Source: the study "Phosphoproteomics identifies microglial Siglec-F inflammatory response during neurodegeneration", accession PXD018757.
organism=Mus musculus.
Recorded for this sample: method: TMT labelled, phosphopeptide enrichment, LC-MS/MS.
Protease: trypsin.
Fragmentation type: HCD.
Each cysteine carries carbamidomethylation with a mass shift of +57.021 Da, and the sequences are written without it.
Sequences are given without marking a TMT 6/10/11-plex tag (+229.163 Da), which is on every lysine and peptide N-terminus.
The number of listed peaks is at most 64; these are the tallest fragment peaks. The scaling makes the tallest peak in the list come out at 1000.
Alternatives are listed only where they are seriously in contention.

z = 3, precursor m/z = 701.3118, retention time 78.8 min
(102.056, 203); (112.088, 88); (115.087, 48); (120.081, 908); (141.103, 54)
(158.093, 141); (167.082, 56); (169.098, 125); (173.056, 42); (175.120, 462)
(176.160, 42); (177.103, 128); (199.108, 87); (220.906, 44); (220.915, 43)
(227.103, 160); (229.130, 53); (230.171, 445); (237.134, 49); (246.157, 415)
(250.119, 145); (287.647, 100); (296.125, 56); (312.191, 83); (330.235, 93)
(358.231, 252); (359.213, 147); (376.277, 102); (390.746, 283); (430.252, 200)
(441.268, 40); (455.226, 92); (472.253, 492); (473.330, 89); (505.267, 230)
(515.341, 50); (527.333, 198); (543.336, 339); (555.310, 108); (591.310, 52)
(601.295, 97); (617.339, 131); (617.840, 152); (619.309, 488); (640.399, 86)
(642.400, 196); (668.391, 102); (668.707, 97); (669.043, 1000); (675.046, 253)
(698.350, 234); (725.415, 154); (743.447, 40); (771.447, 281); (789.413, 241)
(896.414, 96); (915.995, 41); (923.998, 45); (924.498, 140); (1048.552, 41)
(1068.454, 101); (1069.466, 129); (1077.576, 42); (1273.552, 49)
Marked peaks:
* 175.120 = y1 +R
* 246.157 = y2 +A
* 472.253 = y4 +PE
* 601.295 = y5 +E
* 698.350 = y6 +P
* 358.231 = b1 +Q
* 505.267 = b2 +M(ox)
* 619.309 = b3 +N
* 789.413 = b5 +LG
* 158.093 = y1-NH3
* 229.130 = y2-NH3
* 455.226 = y4-NH3
* 896.414 = y8-H3PO4
* 1068.454 = y10-H3PO4
* 441.268 = b2-CH4SO
* 555.310 = b3-CH4SO
* 668.391 = b4-CH4SO
* 725.415 = b5-CH4SO
* 330.235 = a1
* 591.310 = a3
* 173.056 = int. GD
* 199.108 = int. PE-CO
* 227.103 = int. PE
* 102.056 = imm(E)
* 112.088 = imm(R-NH3)
* 120.081 = imm(F)
* 230.171 = tag ion
* 1069.466 = y10-H3PO4 isotope
Sequences that fit:
#1 QM(ox)NLGFGDES(ph)PEPEAR, 0.99
Formula: C82[13C]4H134N22[15N]O34PS
Theoretical neutral mass: 2100.9026 Da
Error: +5.2 ppm
Explained intensity: 55%
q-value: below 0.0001
From protein: Rho GTPase-activating protein 23 (Arhgap23, Q69ZH9)
Species: Mus musculus
Residues the ladder does not order: L4-G5, F6-S10, P13-E14